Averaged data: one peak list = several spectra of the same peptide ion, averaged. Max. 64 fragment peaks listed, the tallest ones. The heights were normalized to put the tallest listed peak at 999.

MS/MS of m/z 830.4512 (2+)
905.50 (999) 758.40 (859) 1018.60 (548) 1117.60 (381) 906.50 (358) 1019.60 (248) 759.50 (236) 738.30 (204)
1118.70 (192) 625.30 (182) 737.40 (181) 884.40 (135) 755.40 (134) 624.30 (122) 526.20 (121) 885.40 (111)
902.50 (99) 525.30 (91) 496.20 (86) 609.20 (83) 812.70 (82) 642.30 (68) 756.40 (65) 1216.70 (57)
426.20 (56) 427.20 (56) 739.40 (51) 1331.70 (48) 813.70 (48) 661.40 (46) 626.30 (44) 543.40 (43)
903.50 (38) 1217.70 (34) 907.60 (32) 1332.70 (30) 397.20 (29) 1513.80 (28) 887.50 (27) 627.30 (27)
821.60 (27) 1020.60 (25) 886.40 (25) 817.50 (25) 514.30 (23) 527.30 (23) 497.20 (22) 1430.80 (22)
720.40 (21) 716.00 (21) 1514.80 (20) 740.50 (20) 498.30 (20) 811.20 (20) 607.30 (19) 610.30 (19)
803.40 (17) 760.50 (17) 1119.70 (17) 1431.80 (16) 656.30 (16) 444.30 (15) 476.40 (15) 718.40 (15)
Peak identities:
661.40 → y6
758.40 → y7
905.50 → y8
1018.60 → y9
1117.60 → y10
1216.70 → y11
609.20 → y11++
1331.70 → y12
1430.80 → y13
716.00 → y13++
444.30 → b4
543.40 → b5
642.30 → b6
755.40 → b7
902.50 → b8
887.50 → y8-H2O
426.20 → b4-H2O
525.30 → b5-H2O
526.20 → b5-NH3
624.30 → b6-H2O
625.30 → b6-NH3
737.40 → b7-H2O
738.30 → b7-NH3
884.40 → b8-H2O
821.60 → p-H2O++
527.30 → b5-NH3 isotope
626.30 → b6-NH3 isotope
739.40 → b7-NH3 isotope
756.40 → b7 isotope
759.50 → y7 isotope
903.50 → b8 isotope
906.50 → y8 isotope
1019.60 → y9 isotope
1118.70 → y10 isotope
1217.70 → y11 isotope
1332.70 → y12 isotope
1431.80 → y13 isotope
Sequence: QTVDVVIFPGQETVK
Reliability: 99%
Modifications: none | Calculated monoisotopic mass: 1658.8879 Da | Matched intensity: 87% | Bonds covered: 8 of 14 | Source protein: Alpha-S2-casein-like B (Csn1s2b, Q8CGR3) | Taxon: Rattus norvegicus

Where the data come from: The sample derives from Rattus norvegicus. How were the ions fragmented? By CID. Fragment tolerance: 0.5 m/z.